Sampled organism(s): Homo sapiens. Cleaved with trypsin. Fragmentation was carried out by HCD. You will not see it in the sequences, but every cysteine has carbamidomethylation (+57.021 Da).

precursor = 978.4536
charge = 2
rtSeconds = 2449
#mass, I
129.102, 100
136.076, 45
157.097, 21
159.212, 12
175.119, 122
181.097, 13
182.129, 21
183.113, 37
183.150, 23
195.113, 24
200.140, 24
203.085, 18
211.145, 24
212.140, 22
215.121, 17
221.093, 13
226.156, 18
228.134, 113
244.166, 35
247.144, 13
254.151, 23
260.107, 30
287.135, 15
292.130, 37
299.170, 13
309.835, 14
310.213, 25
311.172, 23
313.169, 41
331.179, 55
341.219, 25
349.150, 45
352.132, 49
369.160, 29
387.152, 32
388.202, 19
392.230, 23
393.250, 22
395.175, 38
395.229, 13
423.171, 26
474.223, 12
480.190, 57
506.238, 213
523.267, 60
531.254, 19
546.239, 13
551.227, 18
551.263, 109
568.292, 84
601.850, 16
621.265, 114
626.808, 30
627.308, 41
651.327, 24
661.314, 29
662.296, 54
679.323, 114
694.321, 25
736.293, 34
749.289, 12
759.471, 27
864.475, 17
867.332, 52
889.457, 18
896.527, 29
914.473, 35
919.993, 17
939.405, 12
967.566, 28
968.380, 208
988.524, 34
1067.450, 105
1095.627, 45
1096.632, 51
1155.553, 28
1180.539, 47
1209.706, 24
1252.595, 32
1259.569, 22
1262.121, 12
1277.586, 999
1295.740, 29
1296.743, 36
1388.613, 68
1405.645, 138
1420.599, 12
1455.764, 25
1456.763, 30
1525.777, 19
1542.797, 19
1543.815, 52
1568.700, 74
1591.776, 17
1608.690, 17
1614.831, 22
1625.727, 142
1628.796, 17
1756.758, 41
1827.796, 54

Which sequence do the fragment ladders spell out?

The precursor, m/z 978.4536 with charge state 2+, has neutral mass 1954.893 Da.

The y ladder begins at 19.018 (water plus a proton) and is read from the C-terminus:
y1 175.119: +156.101 = R
y(n) 506.238: +331.119 = a gap, left open
y(n) 621.265: +115.027 = D
y(n) 736.293: +115.028 = D
y(n) 867.332: +131.039 = M
y(n) 968.380: +101.048 = T
y(n) 1067.450: +99.070 = V
y(n) 1180.539: +113.089 = L/I
y(n) 1277.586: +97.047 = P
y(n) 1405.645: +128.059 = Q
y(n) 1568.700: +163.055 = Y
y(n) 1625.727: +57.027 = G
y(n) 1756.758: +131.031 = M
y(n) 1827.796: +71.038 = A
Delta mass, final y ion to intact peptide (MH+): 128.10 = K

b ladder as read from the N-terminus, with a proton (1.007) as the base:
b2 200.140: +199.133 = a gap that may be A + K (this step gives no order)
b3 331.179: +131.039 = M
b4 388.202: +57.023 = G
b5 551.263: +163.061 = Y
b6 679.323: +128.060 = Q
b8 889.457: +210.134 = a gap that may be L/I + P (this step gives no order)
b9 988.524: +99.067 = V

So far the sequence reads KAMGYQPLVTMDD[331.119]R, with masses in place of the unread parts. I and L are not distinguished.

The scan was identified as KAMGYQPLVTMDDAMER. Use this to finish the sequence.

- AME: calculated 331.120, observed 331.119
Its calculated mass is 1954.895 Da, and the precursor gives 1954.893.

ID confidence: 0.99
Explained peaks:
136.08: Imm-Y
175.12: y1
182.13: b2-H2O
183.11: b2-NH3
183.15: internal-PL-CO
200.14: b2
203.09: internal-AM
211.15: internal-PL
221.09: internal-GY
260.11: internal-AMG
287.14: y2-NH3
292.13: internal-YQ
310.21: internal-PLV
313.17: b3-H2O
331.18: b3
349.15: internal-GYQ
352.13: internal-MGY
388.20: b4
423.17: internal-AMGY
480.19: internal-MGYQ
506.24: y4
523.27: a5
551.26: b5
621.27: y5
651.33: a6
661.31: b6-H2O
662.30: b6-NH3
679.32: b6
694.32: y12-H2O^2
736.29: y6
867.33: y7
889.46: b8
968.38: y8
988.52: b9
1067.45: y9
1180.54: y10
1259.57: y11-H2O
1277.59: y11
1388.61: y12-NH3
1405.65: y12
1568.70: y13
1608.69: y14-NH3
1625.73: y14
1756.76: y15
1827.80: y16